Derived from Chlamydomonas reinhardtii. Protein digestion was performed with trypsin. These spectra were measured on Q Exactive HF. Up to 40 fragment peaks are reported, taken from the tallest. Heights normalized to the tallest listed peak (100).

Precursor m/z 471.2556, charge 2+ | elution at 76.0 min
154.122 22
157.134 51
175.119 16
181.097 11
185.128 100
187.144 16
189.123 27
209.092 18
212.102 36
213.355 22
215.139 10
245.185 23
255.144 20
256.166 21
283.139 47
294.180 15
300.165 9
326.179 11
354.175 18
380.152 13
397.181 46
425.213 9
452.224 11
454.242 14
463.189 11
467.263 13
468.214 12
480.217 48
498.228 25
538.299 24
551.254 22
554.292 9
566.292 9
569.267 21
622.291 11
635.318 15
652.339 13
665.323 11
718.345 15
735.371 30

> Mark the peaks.
189.123 [y2 +LG], 185.128 [b2 +LA], 256.166 [b3 +A], 467.263 [b5 +PN], 538.299 [b6 +A], 652.339 [b7 +N], 635.318 [b7-NH3], 735.371 [b8-H2O], 157.134 [a2], 283.139 [APN internal], 354.175 [AAPN internal], 397.181 [PNAN internal], 498.228 [PNANT internal]

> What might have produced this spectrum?
LAAPNANTLG
Chance of being right: 98%

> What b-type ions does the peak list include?
b2, b3, b5, b6 and b7.

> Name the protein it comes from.
glutathione transferase (CHLRE_17g742300v5, A0A2K3CRU8), residues 210 to 219.